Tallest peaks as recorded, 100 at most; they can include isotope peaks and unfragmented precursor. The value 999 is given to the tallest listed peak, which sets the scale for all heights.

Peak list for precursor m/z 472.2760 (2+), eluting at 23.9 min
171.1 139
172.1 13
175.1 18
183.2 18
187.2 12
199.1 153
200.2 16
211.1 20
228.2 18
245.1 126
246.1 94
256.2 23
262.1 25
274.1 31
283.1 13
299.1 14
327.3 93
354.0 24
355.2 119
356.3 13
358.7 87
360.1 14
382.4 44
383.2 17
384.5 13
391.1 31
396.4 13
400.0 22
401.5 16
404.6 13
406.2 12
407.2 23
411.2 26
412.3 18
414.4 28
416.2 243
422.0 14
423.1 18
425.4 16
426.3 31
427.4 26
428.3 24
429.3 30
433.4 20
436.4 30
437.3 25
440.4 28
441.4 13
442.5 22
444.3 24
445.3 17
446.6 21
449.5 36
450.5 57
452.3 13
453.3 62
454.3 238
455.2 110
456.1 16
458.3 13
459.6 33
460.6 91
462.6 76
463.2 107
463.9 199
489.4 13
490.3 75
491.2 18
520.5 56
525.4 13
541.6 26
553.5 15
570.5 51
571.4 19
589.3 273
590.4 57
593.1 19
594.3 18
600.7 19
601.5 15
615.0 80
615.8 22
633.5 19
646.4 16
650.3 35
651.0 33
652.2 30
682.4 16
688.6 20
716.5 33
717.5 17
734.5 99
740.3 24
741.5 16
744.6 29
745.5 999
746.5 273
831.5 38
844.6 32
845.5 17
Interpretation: VVGVVVEDK (confidence 0.99)
PTMs: none
Elemental formula: C42H74N10O14
Mass error: -1.2 ppm
Backbone bonds with an ion: 6 of 8
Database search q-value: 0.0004
Fragment annotation:
  171.1 a2+
  199.1 b2+
  245.1 y2-NH3+
  256.2 b3+
  262.1 y2+
  327.3 a4+
  355.2 b4+
  356.3 b4+ isotope
  391.1 y3+
  426.3 a5+
  436.4 b5-H2O+
  454.3 b5+
  463.2 parent-H2O++
  490.3 y4+
  491.2 y4+ isotope
  589.3 y5+
  590.4 y5+ isotope
  745.5 y7+
  746.5 y7+ isotope

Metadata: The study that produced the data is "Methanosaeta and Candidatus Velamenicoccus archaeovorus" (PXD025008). The enzyme used for digestion was trypsin. Fragment spectra were generated by CID and measured on LTQ Orbitrap Velos. Fragment m/z values are accurate only to about 0.5.